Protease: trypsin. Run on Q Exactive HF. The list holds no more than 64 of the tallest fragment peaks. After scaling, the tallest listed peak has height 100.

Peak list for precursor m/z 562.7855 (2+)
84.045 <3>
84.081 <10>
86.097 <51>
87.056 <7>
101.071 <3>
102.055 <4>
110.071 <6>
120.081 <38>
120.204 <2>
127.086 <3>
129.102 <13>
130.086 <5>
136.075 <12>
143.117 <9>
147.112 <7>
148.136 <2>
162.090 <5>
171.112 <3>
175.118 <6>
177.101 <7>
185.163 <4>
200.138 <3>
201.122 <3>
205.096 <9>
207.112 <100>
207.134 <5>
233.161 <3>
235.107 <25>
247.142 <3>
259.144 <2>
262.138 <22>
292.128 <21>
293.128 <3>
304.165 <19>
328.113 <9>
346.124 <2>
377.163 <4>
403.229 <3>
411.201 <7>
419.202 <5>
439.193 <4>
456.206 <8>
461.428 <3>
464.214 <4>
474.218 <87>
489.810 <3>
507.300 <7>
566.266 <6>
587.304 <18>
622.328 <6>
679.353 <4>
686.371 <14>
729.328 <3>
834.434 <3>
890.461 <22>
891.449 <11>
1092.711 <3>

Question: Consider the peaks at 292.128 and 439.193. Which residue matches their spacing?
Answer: The difference is 147.065, which corresponds to phenylalanine (F), residue mass 147.068.

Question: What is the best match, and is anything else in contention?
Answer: SFGFVIPDDK
Reliability: near certain, 99%
Alternative assignments: none

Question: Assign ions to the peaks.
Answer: 147.112 -> y1 +K | 262.138 -> y2 +D | 377.163 -> y3 +D | 474.218 -> y4 +P | 587.304 -> y5 +I | 686.371 -> y6 +V | 890.461 -> y8 +GF | 235.107 -> b2 +SF | 292.128 -> b3 +G | 439.193 -> b4 +F | 129.102 -> y1-H2O | 130.086 -> y1-NH3 | 456.206 -> y4-H2O | 207.112 -> a2 | 411.201 -> a4 | 177.101 -> FG-CO internal | 205.096 -> FG internal | 247.142 -> FV internal | 304.165 -> GFV internal | 328.113 -> PDD internal | 84.081 -> Imm-K-NH3 | 86.097 -> Imm-L/I | 120.081 -> Imm-F
Likely also present: RFDFLGTDIDFGKR/3 at m/z 562.96, with 175.118 -> y1 | 419.202 -> b3 | 507.300 -> y4 | 566.266 -> b4 | 622.328 -> y5 | 679.353 -> b5